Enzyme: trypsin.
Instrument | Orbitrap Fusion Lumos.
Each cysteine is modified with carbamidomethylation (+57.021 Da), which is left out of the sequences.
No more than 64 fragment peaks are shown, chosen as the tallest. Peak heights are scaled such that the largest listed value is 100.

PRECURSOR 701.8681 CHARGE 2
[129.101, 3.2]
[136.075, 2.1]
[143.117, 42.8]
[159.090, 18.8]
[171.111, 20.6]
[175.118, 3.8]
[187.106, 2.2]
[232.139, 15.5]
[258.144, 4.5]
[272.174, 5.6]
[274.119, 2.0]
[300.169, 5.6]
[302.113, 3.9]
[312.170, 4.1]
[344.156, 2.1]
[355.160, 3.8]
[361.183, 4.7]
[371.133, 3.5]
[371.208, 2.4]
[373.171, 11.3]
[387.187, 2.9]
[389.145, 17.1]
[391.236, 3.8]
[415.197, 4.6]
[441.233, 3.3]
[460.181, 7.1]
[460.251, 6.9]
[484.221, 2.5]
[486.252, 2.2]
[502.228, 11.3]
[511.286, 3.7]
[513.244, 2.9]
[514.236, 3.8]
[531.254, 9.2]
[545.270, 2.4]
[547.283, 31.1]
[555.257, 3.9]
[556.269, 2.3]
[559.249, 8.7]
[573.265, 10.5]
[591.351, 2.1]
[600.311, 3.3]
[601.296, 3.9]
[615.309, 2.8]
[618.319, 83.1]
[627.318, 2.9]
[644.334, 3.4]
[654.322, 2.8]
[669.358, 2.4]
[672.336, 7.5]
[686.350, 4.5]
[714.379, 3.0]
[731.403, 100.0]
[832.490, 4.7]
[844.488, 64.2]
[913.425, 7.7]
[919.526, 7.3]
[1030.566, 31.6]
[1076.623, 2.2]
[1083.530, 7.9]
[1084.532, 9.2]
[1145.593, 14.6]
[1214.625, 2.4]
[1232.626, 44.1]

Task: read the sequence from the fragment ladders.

Precursor at m/z 701.8681 and 2+, hence neutral mass 1401.722 Da.

The y-ion series, read from the C-terminus, with a start of 19.018 (water plus a proton):
y1 175.118: +156.100 = R
y2 232.139: +57.021 = G
y3 361.183: +129.044 = E
y4 460.251: +99.068 = V
y5 547.283: +87.032 = S
y6 618.319: +71.036 = A
y7 731.403: +113.084 = L/I
y8 844.488: +113.085 = L/I
y9 1030.566: +186.078 = W
y10 1145.593: +115.027 = D
y11 1232.626: +87.033 = S
Difference between MH+ and the last y ion: 170.10 = a gap consistent with A + V, or G + L/I

b series read N-terminus first; origin at a proton (1.007):
b2 171.111: +170.104 = a gap consistent with A + V, or G + L/I
b3 258.144: +87.033 = S
b4 373.171: +115.027 = D
b5 559.249: +186.078 = W
b6 672.336: +113.087 = L/I

The steps fix {170.104}SDWLLASVEGR, where a mass stands for residues that they leave open. L stands for leucine or isoleucine, which have the same mass.

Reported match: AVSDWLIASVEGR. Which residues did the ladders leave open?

170.104: AV, 170.106 by calculation
Its calculated mass is 1401.725 Da, and the precursor gives 1401.722.

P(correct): 99%
Peak labels:
* 175.12 = y(1)
* 232.14 = y(2)
* 361.18 = y(3)
* 460.25 = y(4)
* 547.28 = y(5)
* 618.32 = y(6)
* 731.40 = y(7)
* 844.49 = y(8)
* 1030.57 = y(9)
* 1145.59 = y(10)
* 1232.63 = y(11)
* 171.11 = b(2)
* 258.14 = b(3)
* 373.17 = b(4)
* 559.25 = b(5)
* 672.34 = b(6)
* 344.16 = y(3)-NH3
* 600.31 = y(6)-H2O
* 601.30 = y(6)-NH3
* 714.38 = y(7)-NH3
* 1214.63 = y(11)-H2O
* 355.16 = b(4)-H2O
* 654.32 = b(6)-H2O
* 143.12 = a(2)
* 531.25 = a(5)
* 644.33 = a(6)
* 187.11 = int. VS
* 272.17 = int. WL-CO
* 274.12 = int. DW-CO
* 300.17 = int. WL
* 302.11 = int. DW
* 371.13 = int. SDW-H2O
* 387.19 = int. ASVE
* 389.15 = int. SDW
* 415.20 = int. DWL
* 502.23 = int. SDWL
* 159.09 = immonium W
Likely also present: KGEPVSAEDLGVSGALTVLMK [z=3] - y(3) 391.24, b(5) 511.29, y(5) 591.35, b(7) 669.36, y(8) 832.49, b(9) 913.43, y(9) 919.53, b(11) 1083.53